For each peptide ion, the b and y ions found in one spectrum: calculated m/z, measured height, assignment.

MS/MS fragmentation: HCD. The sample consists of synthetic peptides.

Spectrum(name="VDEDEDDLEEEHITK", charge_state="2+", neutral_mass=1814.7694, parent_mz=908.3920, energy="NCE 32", mzs=[215.103, 248.160, 498.303, 885.431, 1228.569, 756.389, 998.515, 1113.542, 627.346, 459.172, 361.245, 344.145, 1472.639, 147.113, 1357.612, 818.269, 1455.539, 588.215, 858.858, 736.823, 1716.708, 703.242, 1601.681, 801.344, 679.310, 931.353, 1318.480, 443.219, 499.761, 614.788, 1189.438, 1568.623], intensities=[100, 64, 58, 56, 52, 51, 37, 35, 31, 30, 29, 26, 25, 24, 24, 11, 11, 10, 10, 9, 8, 7, 7, 5, 4, 3, 3, 2, 2, 2, 2, 2], label=["b2", "y2", "y4", "y7", "y10", "y6", "y8", "y9", "y5", "b4", "y3", "b3", "y12", "y1", "y11", "b7", "b12", "b5", "y14++", "y12++", "y14", "b6", "y13", "y13++", "y11++", "b8", "b11", "y7++", "y8++", "y10++", "b10", "b13"])

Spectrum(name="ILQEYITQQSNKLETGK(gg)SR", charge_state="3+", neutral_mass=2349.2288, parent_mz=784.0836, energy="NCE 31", mzs=[795.913, 998.508, 933.987, 1062.538, 852.455, 791.401, 662.358, 227.175, 904.485, 355.234, 745.390, 1119.080, 561.310, 681.360, 1233.655, 484.277, 617.331, 647.340, 1032.580, 1146.623, 1361.713, 262.151, 175.119, 1590.819, 516.793, 573.815, 1489.772, 504.289, 723.883, 760.424, 844.946, 331.683], intensities=[100, 97, 83, 75, 69, 32, 30, 28, 27, 19, 18, 17, 15, 14, 12, 11, 11, 8, 7, 7, 6, 5, 4, 4, 3, 3, 3, 2, 2, 2, 2, 1], label=["y13++", "y16++", "y15++", "y17++", "y14++", "y6", "y5", "b2", "y7", "b3", "y12++", "y18++", "y4", "y11++", "y10", "b4", "y10++", "b5", "y8", "y9", "y11", "y2", "y1", "y13", "y8++", "y9++", "y12", "y3", "b12++", "b6", "b14++", "y5++"])

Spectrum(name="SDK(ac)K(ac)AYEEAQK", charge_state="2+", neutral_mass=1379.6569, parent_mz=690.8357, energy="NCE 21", mzs=[838.394, 589.806, 767.357, 1008.500, 543.277, 614.314, 373.172, 604.294, 475.251, 147.113, 346.208, 777.378, 275.171, 906.420, 1106.500, 1234.559, 1035.463, 647.320, 1178.605, 203.066], intensities=[100, 95, 66, 58, 52, 48, 46, 40, 31, 24, 24, 22, 20, 16, 16, 16, 14, 8, 2, 1], label=["y7", "y9++", "y6", "y8", "b4", "b5", "b3", "y5", "y4", "y1", "y3", "b6", "y2", "b7", "b9", "b10", "b8", "y10++", "y9", "b2"])

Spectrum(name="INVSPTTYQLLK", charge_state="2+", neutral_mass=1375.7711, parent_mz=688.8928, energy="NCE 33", mzs=[228.134, 963.551, 1050.583, 327.203, 1149.651, 482.279, 765.451, 147.113, 501.340, 866.498, 664.403, 260.197, 414.235, 373.281, 1263.694, 525.795], intensities=[100, 50, 34, 17, 14, 9, 8, 7, 7, 7, 6, 5, 5, 4, 3, 1], label=["b2", "y8", "y9", "b3", "y10", "y8++", "y6", "y1", "y4", "y7", "y5", "y2", "b4", "y3", "y11", "y9++"])

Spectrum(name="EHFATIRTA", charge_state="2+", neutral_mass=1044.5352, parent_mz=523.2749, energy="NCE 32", mzs=[779.441, 267.109, 632.373, 561.336, 458.754, 414.177, 460.288, 347.204, 478.751, 191.103, 485.214, 428.227], intensities=[100, 63, 62, 27, 26, 19, 8, 6, 3, 2, 2, 1], label=["y7", "b2", "y6", "y5", "y8++", "b3", "y4", "y3", "b8++", "y2", "b4", "b7++"])

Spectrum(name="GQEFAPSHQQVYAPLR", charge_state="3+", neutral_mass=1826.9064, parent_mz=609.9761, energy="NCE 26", mzs=[648.346, 821.920, 757.399, 683.865, 186.087, 315.130, 619.356, 385.256, 556.304, 456.293, 718.425, 533.235, 599.820, 846.483, 974.542, 462.198, 175.119, 1295.686, 555.752, 605.286], intensities=[100, 85, 64, 57, 39, 15, 14, 7, 7, 6, 5, 4, 4, 4, 4, 3, 2, 2, 1, 1], label=["y11++", "y14++", "y13++", "y12++", "b2", "b3", "y5", "y3", "y9++", "y4", "y6", "b5", "y10++", "y7", "y8", "b4", "y1", "y11", "b10++", "b11++"])

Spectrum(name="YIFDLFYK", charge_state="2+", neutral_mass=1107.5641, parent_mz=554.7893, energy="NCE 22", mzs=[832.424, 277.155, 685.356, 945.508, 570.329, 310.176, 416.716, 457.245, 147.113, 424.223, 473.258, 539.250], intensities=[100, 36, 6, 6, 3, 2, 2, 2, 1, 1, 1, 1], label=["y6", "b2", "y5", "y7", "y4", "y2", "y6++", "y3", "y1", "b3", "y7++", "b4"])

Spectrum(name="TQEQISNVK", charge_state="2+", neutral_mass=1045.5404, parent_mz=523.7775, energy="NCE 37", mzs=[447.256, 230.114, 817.441, 560.340, 147.113, 360.224, 246.181, 688.399, 359.156, 487.215, 945.500, 600.299], intensities=[100, 98, 59, 46, 30, 27, 23, 23, 14, 5, 2, 1], label=["y4", "b2", "y7", "y5", "y1", "y3", "y2", "y6", "b3", "b4", "y8", "b5"])

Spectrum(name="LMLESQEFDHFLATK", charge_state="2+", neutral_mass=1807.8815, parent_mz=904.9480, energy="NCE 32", mzs=[245.132, 1322.638, 248.160, 1107.547, 1451.680, 319.198, 716.409, 782.886, 978.504, 358.216, 661.822, 432.282, 831.436, 1564.764, 147.113, 579.350, 1235.605, 726.344, 487.258, 848.406, 1377.614, 1490.698, 1230.546, 1561.736, 702.349], intensities=[100, 47, 31, 31, 30, 29, 27, 27, 26, 24, 20, 19, 19, 19, 18, 18, 14, 12, 11, 9, 8, 8, 7, 6, 4], label=["b2", "y11", "y2", "y9", "y12", "y3", "y6", "y13++", "y8", "b3", "y11++", "y4", "y7", "y13", "y1", "y5", "y10", "y12++", "b4", "y14++", "b11", "b12", "b10", "b13", "b6"])

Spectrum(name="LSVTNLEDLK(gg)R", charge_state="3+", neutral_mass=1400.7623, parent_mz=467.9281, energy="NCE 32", mzs=[645.368, 774.410, 887.495, 530.341, 201.123, 1001.537, 417.257, 1102.585, 175.119, 515.282, 551.796, 628.366, 401.239, 444.251, 757.409, 501.272, 985.520, 601.330, 644.846, 265.674, 300.192, 323.188], intensities=[100, 90, 38, 33, 29, 28, 21, 21, 18, 13, 10, 8, 5, 5, 5, 4, 3, 2, 2, 1, 1, 1], label=["y4", "y5", "y6", "y3", "b2", "y7", "y2", "y8", "y1", "b5", "y8++", "b6", "b4", "y6++", "b7", "y7++", "b9", "y9++", "y10++", "y3++", "b3", "y4++"])